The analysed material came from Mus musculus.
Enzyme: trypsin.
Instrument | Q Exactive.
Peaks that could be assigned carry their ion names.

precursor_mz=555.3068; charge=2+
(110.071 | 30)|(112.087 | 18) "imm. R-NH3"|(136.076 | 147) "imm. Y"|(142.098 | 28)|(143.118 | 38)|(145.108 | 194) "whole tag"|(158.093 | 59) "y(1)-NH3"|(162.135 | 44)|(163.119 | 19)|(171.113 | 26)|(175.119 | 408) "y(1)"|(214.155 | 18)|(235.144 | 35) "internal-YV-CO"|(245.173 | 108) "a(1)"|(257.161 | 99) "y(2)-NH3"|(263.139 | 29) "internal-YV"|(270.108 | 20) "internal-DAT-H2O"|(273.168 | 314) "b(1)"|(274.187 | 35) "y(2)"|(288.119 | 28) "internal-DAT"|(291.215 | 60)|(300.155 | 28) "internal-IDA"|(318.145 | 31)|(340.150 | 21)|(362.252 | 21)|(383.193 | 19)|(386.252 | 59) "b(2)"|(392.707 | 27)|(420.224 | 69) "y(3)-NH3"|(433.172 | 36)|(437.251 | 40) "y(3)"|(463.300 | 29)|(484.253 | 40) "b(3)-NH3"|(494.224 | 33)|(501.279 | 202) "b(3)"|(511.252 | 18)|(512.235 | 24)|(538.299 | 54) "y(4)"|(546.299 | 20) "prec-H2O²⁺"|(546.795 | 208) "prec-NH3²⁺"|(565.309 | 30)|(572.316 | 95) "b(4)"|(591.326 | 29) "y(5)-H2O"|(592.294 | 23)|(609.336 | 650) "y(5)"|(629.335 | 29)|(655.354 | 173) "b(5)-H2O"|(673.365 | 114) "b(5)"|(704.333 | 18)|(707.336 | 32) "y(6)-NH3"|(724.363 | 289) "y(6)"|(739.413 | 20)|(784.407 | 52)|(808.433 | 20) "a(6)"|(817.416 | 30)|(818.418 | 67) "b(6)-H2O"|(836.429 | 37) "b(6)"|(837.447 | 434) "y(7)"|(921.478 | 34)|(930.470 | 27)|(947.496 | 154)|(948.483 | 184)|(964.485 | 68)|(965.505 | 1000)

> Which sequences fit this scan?
1. [iTRAQ4plex]-QIDATYVR | very high

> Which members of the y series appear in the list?
y1, y2, y3, y4, y5, y6 and y7.

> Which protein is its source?
Protein phosphatase 1 regulatory subunit 7 (Ppp1r7, Q3UM45), residues 353 to 360.

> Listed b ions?
b1, b2, b3, b4, b5 and b6.